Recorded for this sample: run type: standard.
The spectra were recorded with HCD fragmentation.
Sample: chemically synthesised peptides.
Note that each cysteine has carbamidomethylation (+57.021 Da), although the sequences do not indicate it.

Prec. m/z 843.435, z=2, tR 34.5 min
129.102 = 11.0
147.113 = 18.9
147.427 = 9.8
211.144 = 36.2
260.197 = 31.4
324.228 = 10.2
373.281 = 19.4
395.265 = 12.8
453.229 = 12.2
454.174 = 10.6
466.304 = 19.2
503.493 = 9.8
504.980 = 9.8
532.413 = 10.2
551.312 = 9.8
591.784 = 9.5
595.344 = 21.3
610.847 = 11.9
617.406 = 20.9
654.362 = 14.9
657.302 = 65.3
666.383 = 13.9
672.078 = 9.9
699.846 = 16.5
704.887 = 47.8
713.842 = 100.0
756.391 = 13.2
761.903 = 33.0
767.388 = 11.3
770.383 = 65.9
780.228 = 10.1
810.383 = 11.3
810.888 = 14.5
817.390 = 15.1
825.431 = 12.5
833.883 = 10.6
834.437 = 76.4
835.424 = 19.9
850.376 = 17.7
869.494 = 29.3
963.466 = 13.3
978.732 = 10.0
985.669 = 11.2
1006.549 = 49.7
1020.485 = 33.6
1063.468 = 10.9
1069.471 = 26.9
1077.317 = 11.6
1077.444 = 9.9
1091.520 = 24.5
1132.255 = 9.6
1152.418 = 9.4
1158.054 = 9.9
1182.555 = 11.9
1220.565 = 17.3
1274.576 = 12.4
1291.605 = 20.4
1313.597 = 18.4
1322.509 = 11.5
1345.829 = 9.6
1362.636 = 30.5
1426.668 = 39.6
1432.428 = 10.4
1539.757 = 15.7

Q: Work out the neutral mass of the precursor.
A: Result 1684.855 Da; calc: (m/z − 1.00728) × 2.

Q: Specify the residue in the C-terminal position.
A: It is lysine (K).

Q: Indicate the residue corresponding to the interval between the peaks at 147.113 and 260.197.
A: Gap of 113.084 observed, consistent with residue mass 113.084 for leucine or isoleucine (L/I).

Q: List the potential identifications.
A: YNTSTLHHDIMLLK, 99%

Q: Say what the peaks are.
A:
mz,ion
129.102,y1-H2O
147.113,y1
260.197,y2
373.281,y3
551.312,y9-H2O^2+
591.784,b10^2+
610.847,y10^2+
617.406,y5
654.362,y11^2+
657.302,b11^2+
704.887,y12^2+
713.842,b12^2+
761.903,y13^2+
770.383,b13^2+
817.390,b7
834.437,precursor-H2O^2+
869.494,y7
1006.549,y8
1069.471,b9
1182.555,b10
1313.597,b11
1426.668,b12
1539.757,b13

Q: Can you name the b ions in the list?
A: b7, b9, b10, b11, b12 and b13.

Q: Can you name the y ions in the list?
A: y1, y2, y3, y5, y7, y8, y10, y11, y12 and y13.

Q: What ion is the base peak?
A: The peak at m/z 713.842 belongs to b12^2+, i.e. the first 12 residues (YNTSTLHHDIML), charge 2+.

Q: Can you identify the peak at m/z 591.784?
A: Identity of m/z 591.784: b10^2+ - the first 10 residues (YNTSTLHHDI), charge 2+.